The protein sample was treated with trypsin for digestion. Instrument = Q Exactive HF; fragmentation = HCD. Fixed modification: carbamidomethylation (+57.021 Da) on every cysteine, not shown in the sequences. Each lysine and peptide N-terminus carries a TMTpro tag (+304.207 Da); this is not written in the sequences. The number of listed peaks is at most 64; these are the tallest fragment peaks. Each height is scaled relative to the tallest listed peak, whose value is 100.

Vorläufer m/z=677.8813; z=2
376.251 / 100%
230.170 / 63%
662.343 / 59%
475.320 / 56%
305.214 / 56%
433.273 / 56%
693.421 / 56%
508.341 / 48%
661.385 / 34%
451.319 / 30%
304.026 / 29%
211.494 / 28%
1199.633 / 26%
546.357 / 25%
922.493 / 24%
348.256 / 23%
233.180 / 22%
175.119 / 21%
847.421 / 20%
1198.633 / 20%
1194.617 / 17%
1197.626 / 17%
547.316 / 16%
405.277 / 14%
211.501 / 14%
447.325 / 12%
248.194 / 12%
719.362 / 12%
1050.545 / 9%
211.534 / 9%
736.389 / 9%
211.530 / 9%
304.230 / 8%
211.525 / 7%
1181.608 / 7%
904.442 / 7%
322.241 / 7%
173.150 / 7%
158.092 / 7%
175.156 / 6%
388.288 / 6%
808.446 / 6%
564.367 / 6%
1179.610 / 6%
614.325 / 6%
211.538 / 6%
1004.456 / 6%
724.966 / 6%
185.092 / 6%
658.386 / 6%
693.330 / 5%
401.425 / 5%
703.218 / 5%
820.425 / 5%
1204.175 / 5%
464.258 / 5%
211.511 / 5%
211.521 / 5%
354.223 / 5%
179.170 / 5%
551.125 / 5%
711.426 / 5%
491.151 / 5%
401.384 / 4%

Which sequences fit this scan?
QNDGQGK
Estimated confidence: 99%
Other contenders: nothing close

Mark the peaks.
662.343  b3
305.214  whole tag
433.273  b1
693.421  y4
508.341  y2
451.319  y1
922.493  y6
847.421  b5
547.316  b2
405.277  a1
719.362  b4
904.442  b6
808.446  y5